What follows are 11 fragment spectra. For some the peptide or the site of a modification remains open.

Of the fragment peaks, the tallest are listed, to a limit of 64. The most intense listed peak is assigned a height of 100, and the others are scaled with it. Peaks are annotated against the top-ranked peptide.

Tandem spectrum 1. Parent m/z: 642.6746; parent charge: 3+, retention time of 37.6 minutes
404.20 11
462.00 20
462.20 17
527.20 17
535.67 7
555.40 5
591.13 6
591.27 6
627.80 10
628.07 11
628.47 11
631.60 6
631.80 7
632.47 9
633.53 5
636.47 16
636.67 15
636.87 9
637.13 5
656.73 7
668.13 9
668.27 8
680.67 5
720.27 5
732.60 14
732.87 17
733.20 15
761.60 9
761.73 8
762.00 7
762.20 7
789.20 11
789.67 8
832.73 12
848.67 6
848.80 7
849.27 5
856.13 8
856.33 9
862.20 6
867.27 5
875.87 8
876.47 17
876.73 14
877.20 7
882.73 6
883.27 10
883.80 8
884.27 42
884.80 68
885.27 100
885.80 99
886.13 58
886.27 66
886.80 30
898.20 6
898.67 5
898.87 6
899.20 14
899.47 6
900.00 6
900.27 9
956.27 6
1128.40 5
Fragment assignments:
462.00	y4
591.13	y5 +E
720.27	y6 +E
535.67	y9++ +PPR
761.73	y13++
404.20	b1 +(+304.21)-V
856.33	b5
732.87	b10++
789.20	b11++ +L
832.73	b12++ +S
876.73	b13++ +S
668.13	b9++ or b3
636.67	precursor-H2O+++
Peptide call: (+304.21)-VYTMGPPREELSSR 0.90
Modifications: a TMTpro tag on the N-terminus; Monoisotopic mass: 1925.0001 Da; Matched intensity: 15%

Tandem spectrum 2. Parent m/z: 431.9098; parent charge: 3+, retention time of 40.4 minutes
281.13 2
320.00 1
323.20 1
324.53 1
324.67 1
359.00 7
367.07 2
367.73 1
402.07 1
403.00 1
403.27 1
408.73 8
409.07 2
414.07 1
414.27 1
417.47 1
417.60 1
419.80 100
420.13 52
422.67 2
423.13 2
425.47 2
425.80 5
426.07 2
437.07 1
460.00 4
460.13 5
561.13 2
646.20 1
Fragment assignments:
460.13	y4
408.73	b5-H2O++
425.80	precursor-H2O+++
Peptide call: (+304.21)-VELSTGMPR 0.90
Modifications: a TMTpro tag on the N-terminus; Monoisotopic mass: 1292.7083 Da; Matched intensity: 8%

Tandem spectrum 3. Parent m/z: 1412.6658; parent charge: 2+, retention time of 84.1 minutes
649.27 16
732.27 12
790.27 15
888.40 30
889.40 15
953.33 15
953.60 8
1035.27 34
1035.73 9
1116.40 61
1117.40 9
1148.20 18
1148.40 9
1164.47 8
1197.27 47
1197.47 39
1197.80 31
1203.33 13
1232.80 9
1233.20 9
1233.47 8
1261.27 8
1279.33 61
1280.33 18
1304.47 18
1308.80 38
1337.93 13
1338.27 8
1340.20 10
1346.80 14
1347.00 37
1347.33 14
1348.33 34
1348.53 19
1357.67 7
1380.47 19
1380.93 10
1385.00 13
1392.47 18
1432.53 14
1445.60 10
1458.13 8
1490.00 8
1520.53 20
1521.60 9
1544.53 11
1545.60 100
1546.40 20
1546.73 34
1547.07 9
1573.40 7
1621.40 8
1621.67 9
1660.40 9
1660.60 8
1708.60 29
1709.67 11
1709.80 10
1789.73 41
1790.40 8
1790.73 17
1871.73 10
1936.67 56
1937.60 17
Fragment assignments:
888.40	y8
1035.27	y9 +M(+15.99)
1164.47	y10 +E
1279.33	y11 +D
1392.47	y12 +I
1520.53	y13 +Q
1621.67	y14 +T
1708.60	y15 +S
1871.73	y16 +Y
790.27	b4
953.33	b5 +Y
1116.40	b6 +Y
1203.33	b7 +S
1304.47	b8 +T
1432.53	b9 +Q
1545.60	b10 +I
1660.60	b11 +D
1789.73	b12 +E
1936.67	b13 +M(+15.99)
889.40	y8 13C
1117.40	b6 13C
1280.33	y11 13C
1521.60	y13 13C
1709.67	y15 13C
1937.60	b13 13C
Peptide call: (+304.21)-DIEQYYSTQIDEM(+15.99)PM(+15.99)NVADLI 0.99
Modifications: a TMTpro tag on the N-terminus, oxidation on M13 and oxidation on M15; Monoisotopic mass: 2823.3155 Da; Matched intensity: 51%

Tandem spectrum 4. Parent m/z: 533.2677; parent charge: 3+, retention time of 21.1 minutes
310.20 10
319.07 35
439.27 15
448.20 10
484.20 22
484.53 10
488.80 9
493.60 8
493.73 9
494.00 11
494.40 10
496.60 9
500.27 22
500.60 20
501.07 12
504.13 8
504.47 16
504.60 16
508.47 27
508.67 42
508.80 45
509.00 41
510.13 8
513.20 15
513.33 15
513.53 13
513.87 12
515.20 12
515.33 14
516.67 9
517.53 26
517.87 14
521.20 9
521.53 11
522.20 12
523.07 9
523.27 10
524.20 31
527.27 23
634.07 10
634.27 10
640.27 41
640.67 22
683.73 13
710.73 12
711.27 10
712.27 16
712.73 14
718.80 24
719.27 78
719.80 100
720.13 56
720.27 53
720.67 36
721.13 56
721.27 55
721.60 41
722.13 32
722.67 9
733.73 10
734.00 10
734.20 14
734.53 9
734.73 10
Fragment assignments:
319.07	y3 +SGR
448.20	y4 +E
634.27	y5 +W
439.27	b5++
640.27	b8++ +SWE
683.73	b9++ +S
712.27	b10++ +G
Peptide call: (+304.21)-ASREESWESGR 0.90
Modifications: a TMTpro tag on the N-terminus; Monoisotopic mass: 1596.7817 Da; Matched intensity: 10%

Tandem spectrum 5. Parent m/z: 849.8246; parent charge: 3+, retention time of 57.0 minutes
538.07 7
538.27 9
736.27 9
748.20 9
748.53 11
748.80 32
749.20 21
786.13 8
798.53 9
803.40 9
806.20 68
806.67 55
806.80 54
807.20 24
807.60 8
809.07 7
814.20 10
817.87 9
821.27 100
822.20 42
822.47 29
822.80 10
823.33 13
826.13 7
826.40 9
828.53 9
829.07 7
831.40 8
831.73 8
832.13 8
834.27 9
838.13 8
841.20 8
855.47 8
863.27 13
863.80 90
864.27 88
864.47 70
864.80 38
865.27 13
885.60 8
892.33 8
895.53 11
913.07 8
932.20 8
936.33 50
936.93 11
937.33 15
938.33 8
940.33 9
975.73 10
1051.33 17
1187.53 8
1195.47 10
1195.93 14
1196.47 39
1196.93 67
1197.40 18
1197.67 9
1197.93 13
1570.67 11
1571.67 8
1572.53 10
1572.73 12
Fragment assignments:
538.27	y2 +SK(+304.21)
821.27	y5 +PSV
936.33	y6 +D
1051.33	y7 +D
736.27	b4
864.27	b5 +Q
748.80	b8++ +SLK(+304.21)
806.20	b9++ +D
863.80	b10++ +D
803.40	y5-H2O
822.20	y5 13C
Peptide call: (+304.21)-NGFIQSLK(+304.21)DDPSVSK(+304.21) 0.99
Modifications: a TMTpro tag on the N-terminus, a TMTpro tag on K8 and a TMTpro tag on K15; Monoisotopic mass: 2546.4526 Da; Matched intensity: 38%

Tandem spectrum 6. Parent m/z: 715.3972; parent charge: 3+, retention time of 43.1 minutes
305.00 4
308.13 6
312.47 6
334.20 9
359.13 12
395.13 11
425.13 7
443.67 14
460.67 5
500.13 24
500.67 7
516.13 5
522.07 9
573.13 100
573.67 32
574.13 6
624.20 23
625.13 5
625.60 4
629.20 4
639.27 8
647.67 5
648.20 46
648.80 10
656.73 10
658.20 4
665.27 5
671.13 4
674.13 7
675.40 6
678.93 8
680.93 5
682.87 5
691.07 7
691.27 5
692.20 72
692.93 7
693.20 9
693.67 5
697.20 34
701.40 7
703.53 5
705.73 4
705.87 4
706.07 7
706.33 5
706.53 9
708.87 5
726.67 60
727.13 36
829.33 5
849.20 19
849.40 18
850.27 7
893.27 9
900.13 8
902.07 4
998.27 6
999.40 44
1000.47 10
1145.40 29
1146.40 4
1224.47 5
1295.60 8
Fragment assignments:
359.13	y3 +PSR
624.20	y6 +PPA
849.40	y8 +PQ
425.13	y8++
460.67	y9++ +A
1145.40	y11 +PQ
573.13	y11++
726.67	y14++ +PPL
692.20	b5
395.13	b6++ +P
443.67	b7++ +P
999.40	b8 +L
500.13	b8++
1224.47	b10 +PQ
1295.60	b11 +A
648.20	b11++
697.20	b12++ +P
893.27	b16++
674.13	b5-H2O
639.27	b11-H2O++
625.13	y6 13C
850.27	y8 13C
1000.47	b8 13C
1146.40	y11 13C
Peptide call: (+304.21)-ASASAPPLPQAPQPPAPSR 0.90
Modifications: a TMTpro tag on the N-terminus; Monoisotopic mass: 2143.1710 Da; Matched intensity: 64%

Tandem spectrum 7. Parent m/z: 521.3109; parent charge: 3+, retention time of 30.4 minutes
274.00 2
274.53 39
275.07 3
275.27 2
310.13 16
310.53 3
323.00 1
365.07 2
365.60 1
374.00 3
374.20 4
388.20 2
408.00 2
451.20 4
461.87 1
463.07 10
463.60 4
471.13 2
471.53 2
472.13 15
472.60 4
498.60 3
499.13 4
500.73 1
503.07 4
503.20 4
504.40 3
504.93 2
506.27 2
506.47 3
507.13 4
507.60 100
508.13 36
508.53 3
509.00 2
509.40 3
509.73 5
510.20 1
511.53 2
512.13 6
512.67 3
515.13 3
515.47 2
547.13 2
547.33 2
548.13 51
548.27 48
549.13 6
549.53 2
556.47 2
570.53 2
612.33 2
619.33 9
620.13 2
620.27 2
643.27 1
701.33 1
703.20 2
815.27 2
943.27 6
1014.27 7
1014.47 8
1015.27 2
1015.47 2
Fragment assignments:
451.20	y1 +K(+304.21)
508.13	y2 +G
815.27	y5 +HLG
472.60	y6++ +E
374.20	b4++
499.13	b6++ +HL
548.27	y3-NH3
549.13	y3-NH3 13C
Peptide call: (+304.21)-AELEHLGGK(+304.21) 0.60

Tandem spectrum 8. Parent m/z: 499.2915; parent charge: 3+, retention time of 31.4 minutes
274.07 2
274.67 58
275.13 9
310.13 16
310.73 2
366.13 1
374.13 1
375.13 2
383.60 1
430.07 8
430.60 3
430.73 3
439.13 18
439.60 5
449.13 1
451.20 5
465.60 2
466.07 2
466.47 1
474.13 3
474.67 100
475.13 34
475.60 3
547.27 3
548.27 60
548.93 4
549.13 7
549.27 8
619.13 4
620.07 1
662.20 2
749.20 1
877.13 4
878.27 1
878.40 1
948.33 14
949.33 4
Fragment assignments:
451.20	y1 +K(+304.21)
548.27	y2 +P
274.67	y2++
878.40	y5 +DQS
439.60	y5++
547.27	b2 +(+304.21)-LE
310.13	b3++ +A
948.33	b6 +DQS
474.67	b6++
430.73	y5-H2O++
Peptide call: (+304.21)-LEADQSPK(+304.21) 0.75

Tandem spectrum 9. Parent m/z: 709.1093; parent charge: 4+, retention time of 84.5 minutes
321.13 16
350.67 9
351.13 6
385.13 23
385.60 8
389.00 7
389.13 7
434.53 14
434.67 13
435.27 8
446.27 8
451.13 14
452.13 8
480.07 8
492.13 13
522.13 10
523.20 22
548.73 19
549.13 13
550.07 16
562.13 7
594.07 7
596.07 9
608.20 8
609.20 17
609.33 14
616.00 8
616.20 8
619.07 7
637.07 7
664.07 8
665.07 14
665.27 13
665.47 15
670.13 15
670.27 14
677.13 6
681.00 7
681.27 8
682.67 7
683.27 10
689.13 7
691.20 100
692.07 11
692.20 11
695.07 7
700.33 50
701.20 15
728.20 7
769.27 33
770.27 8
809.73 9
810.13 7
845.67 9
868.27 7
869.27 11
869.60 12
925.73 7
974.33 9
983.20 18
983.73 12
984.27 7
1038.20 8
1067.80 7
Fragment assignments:
700.33	y6
350.67	y6++
608.20	y11++
869.60	y15++
670.13	b3 +(+304.21)-MAY
769.27	b4 +V
868.27	b5 +V
809.73	b11++
845.67	b12++ +A
683.27	y6-NH3
983.20	y17++ or b6
701.20	y6 13C
770.27	b4 13C
Peptide call: (+304.21)-MAYVVDLDDEYADTDIPTTLIR 0.90
Modifications: a TMTpro tag on the N-terminus; Monoisotopic mass: 2832.4064 Da; Matched intensity: 25%

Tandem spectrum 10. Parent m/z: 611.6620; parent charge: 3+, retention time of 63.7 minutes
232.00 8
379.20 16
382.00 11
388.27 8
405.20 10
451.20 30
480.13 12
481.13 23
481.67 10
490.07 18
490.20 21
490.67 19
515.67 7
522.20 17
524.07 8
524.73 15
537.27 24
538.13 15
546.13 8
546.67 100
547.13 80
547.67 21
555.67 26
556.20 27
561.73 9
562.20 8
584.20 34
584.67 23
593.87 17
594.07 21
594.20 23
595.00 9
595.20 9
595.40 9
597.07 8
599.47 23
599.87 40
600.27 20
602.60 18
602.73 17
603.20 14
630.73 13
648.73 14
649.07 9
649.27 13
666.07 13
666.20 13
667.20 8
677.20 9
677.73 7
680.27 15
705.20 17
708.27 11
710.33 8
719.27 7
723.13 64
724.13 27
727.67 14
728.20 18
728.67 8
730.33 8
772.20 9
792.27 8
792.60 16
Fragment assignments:
232.00	y2 +GR
379.20	y3 +F
480.13	y4 +T
537.27	y5 +G
666.20	y6 +E
723.13	y7 +G
562.20	y11++
710.33	b3 +(+304.21)-YEI
584.20	b8++
649.07	b9++ +E
677.73	b10++ +G
728.20	b11++ +T
546.67	b7-H2O++
724.13	y7 13C
Peptide call: (+304.21)-YEIVSTLGEGTFGR 0.90
Modifications: a TMTpro tag on the N-terminus; Monoisotopic mass: 1831.9641 Da; Matched intensity: 30%

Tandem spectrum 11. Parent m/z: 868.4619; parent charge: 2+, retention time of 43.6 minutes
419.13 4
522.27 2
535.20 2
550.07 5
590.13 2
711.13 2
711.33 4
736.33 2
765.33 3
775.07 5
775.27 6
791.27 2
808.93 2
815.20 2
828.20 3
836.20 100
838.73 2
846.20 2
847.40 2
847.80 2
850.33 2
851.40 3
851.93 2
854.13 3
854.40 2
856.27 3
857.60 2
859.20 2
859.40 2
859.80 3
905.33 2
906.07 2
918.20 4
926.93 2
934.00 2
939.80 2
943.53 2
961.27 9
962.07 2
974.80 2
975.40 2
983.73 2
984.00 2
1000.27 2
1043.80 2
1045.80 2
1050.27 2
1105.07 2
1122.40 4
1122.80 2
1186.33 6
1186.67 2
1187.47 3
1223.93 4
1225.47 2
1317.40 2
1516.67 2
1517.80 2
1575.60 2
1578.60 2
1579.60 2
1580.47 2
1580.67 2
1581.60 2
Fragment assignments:
1186.33	y11
419.13	b1 +(+304.21)-N
550.07	b2 +M
846.20	b5 +PQA
828.20	b5-H2O
961.27	y9 or b6
859.40	precursor-H2O++
Peptide call: (+304.21)-NMPQADAM(+15.99)VLVAR 0.90
Modifications: a TMTpro tag on the N-terminus and oxidation on M8; Monoisotopic mass: 1734.9082 Da; Matched intensity: 12%

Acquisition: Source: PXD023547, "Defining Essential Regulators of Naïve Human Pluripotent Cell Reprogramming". The sample derives from Homo sapiens. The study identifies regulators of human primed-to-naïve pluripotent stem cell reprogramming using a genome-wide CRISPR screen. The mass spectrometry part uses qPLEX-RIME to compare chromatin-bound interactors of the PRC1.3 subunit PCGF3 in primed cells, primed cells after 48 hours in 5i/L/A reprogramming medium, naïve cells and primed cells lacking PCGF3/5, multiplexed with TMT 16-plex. Digestion of the proteins employed trypsin. Spectra were acquired by CID fragmentation; the instrument was Orbitrap Fusion Lumos. MS2 resolution: low (0.5 m/z tolerance).